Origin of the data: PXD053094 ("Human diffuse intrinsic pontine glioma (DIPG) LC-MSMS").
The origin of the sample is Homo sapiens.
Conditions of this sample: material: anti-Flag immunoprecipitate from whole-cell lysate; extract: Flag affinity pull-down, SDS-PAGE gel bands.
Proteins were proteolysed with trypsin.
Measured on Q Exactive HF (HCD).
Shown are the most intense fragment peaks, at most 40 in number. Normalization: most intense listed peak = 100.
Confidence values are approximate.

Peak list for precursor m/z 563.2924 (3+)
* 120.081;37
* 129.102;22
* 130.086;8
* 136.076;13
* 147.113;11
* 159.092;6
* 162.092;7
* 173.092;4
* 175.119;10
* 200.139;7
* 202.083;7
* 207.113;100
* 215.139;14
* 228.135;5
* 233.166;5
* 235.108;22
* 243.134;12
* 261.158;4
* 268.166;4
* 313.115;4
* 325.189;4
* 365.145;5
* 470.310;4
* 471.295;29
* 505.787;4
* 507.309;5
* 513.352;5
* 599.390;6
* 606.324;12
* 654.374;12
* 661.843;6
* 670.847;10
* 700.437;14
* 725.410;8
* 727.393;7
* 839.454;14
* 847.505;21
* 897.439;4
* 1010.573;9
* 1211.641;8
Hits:
- SFLESNYFTKPNLK | confident, 99%
Molecular formula: C79H118N18O23 | Monoisotopic mass: 1686.8617 Da | Mass error: -3.8 ppm | Protein match: Zinc finger C3H1 domain-containing protein (ZFC3H1, O60293) | Organism: Homo sapiens | Precursor neutral mass: 1686.855 Da | Residues whose order the peaks leave open: S1-F2, S5-N6, P11-L13
Ions assigned: 147.11 = y1; 471.30 = y4; 599.39 = y5; 700.44 = y6; 847.51 = y7; 1010.57 = y8; 505.79 = y8++; 1211.64 = y10; 606.32 = y10++; 670.85 = y11++; 727.39 = y12++; 235.11 = b2; 129.10 = y1-H2O; 130.09 = y1-NH3; 661.84 = y11-H2O++; 207.11 = a2; 200.14 = int(NL-CO); 202.08 = int(SN); 215.14 = int(LE-CO); 228.14 = int(NL); 233.17 = int(FL-CO); 243.13 = int(LE); 261.16 = int(FL); 325.19 = int(PNL); 365.15 = int(SNY); 120.08 = imm. F; 136.08 = imm. Y